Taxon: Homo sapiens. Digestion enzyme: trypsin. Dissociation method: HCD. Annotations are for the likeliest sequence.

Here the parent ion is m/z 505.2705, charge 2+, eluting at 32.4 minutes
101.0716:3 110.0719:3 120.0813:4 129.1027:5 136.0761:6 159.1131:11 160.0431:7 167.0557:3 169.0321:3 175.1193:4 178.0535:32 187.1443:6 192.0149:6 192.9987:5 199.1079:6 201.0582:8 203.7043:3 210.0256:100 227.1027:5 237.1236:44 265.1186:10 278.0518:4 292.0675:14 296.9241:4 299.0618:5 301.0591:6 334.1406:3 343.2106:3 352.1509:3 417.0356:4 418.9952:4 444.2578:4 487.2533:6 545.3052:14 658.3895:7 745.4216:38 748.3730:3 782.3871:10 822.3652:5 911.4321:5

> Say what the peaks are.
y1+ 175.12
y3+ 343.21
y4+ 444.26
y5+ 545.31
y6+ 658.39
y7+ 745.42
b2+ 265.12
b3+ 352.15
b3-H2O+ 334.14
a2+ 237.12
Y immonium 136.08

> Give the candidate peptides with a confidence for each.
{"TYSLTTPAR": 0.99}

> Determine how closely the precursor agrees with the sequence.
Against the calculated m/z of 505.2693, the error is +2.4 ppm.

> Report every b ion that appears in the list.
b2 and b3.

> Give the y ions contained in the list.
y1, y3, y4, y5, y6 and y7.